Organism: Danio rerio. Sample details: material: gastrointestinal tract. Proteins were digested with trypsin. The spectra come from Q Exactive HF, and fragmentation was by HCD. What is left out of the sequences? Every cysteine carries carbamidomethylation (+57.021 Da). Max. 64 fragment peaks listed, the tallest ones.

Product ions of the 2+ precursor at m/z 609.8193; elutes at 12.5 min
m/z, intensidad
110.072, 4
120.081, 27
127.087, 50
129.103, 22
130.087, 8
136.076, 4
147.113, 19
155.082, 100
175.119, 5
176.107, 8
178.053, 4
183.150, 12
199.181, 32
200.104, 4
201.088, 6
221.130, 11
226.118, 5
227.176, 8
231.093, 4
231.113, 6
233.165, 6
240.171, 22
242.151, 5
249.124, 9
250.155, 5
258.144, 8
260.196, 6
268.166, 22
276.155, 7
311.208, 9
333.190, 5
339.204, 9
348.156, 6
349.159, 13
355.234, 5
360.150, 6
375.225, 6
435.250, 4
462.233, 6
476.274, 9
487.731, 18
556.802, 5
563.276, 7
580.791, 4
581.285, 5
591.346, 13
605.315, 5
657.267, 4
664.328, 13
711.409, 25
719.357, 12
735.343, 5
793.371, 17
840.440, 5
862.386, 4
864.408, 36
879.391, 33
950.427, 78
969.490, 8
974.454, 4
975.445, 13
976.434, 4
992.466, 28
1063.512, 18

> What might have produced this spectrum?
* LIQAETTETGR: 0.99

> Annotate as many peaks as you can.
y(1)	175.119
a(2)	199.181
b(2)	227.176
y(3)	333.190
b(3)	355.234
y(4)	462.233
y(9)-H2O++	487.731
y(5)	563.276
y(6)	664.328
y(7)	793.371
y(8)	864.408
b(9)-H2O	969.490
y(9)-H2O	974.454
y(9)-NH3	975.445
y(9)	992.466

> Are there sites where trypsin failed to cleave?
Missed sites: 0.